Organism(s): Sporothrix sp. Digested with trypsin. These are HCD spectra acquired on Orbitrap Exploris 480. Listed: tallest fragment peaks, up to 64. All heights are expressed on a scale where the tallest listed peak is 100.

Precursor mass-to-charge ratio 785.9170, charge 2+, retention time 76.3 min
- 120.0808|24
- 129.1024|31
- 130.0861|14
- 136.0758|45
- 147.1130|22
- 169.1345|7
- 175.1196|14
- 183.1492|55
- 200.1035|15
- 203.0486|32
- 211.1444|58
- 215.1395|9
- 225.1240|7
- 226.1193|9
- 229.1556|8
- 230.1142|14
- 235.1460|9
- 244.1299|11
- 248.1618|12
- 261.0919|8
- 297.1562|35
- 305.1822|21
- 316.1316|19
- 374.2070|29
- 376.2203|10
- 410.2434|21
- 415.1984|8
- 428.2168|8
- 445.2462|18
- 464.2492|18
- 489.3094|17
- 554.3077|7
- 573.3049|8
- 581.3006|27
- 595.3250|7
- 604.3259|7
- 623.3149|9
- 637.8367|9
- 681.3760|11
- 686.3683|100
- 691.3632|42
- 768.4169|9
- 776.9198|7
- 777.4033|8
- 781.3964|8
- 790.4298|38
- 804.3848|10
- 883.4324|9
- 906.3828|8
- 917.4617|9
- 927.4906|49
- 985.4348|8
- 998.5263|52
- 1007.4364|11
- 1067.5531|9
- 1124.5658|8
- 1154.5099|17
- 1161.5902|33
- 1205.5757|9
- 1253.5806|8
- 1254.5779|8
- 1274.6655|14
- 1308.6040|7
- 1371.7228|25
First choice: (carb)-GVPLYAHVSDLAGTK, highly likely
Mods: carbamylation on the N-terminus
Molecular formula: C70H111N19O22
Monoisotopic mass: 1569.8151 Da
Explained intensity: 73%
Cleavages seen: 13 of 14
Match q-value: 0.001
Measured neutral mass: 1569.819 Da
Residues whose order the peaks leave open: G1-V2
Assignments:
y13++	686.3683
internal-PL	211.1444
internal-PL-CO	183.1492
y10+	998.5263
y9+	927.4906
imm(Y)	136.0758
y7+	691.3632
y8+	790.4298
b3+	297.1562
y11+	1161.5902
y1-H2O+	129.1024
internal-PLY	374.2070
y11++	581.3006
y13+	1371.7228
y1+	147.1130
y3+	305.1822
b4+	410.2434
internal-PLYA	445.2462
y9++	464.2492
y5+	489.3094
b2+	200.1035
y1-NH3+	130.0861
y12+	1274.6655
internal-AGT	230.1142
y2+	248.1618
internal-PLYAHV	681.3760
y4+	376.2203
y12++	637.8367
b7+	781.3964
precursor-NH3++	777.4033
b5+	573.3049
precursor-H2O++	776.9198
y6+	604.3259